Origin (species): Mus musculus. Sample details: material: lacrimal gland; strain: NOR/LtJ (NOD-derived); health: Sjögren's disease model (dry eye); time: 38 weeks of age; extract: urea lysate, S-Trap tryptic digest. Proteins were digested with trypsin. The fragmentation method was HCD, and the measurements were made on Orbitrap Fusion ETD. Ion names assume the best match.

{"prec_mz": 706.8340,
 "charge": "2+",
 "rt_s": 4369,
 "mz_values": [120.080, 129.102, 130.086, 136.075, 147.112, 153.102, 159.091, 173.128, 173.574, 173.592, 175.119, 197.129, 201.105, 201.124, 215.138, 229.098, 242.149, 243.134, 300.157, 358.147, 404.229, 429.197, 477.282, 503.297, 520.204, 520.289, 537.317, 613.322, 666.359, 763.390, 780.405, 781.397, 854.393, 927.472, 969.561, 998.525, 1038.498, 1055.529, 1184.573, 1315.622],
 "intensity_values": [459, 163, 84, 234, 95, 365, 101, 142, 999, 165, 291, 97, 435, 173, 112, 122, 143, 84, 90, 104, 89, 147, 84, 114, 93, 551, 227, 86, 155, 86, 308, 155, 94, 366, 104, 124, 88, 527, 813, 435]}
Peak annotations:
| m/z | ion |
|---|---|
| 175.119 | y1+ +R |
| 404.229 | y3+ +QT |
| 503.297 | y4+ +V |
| 666.359 | y5+ +Y |
| 780.405 | y6+ +N |
| 927.472 | y7+ +F |
| 998.525 | y8+ +A |
| 1055.529 | y9+ +G |
| 1184.573 | y10+ +E |
| 1315.622 | y11+ +M |
| 229.098 | b2+ +PM |
| 358.147 | b3+ +E |
| 763.390 | y6-NH3+ |
| 1038.498 | y9-NH3+ |
| 201.105 | a2+ |
| 120.080 | imm F |
| 136.075 | imm Y |
Best candidate: PMEGAFNYVQTR - almost certain
Monoisotopic mass: 1411.6554 Da | Mass error: -1.4 ppm | Share of listed intensity explained: 52% | Cleavages seen: 10 of 11 | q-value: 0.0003 | Protein's organism: Mus musculus | Order not fixed by the main ion series: Q10-T11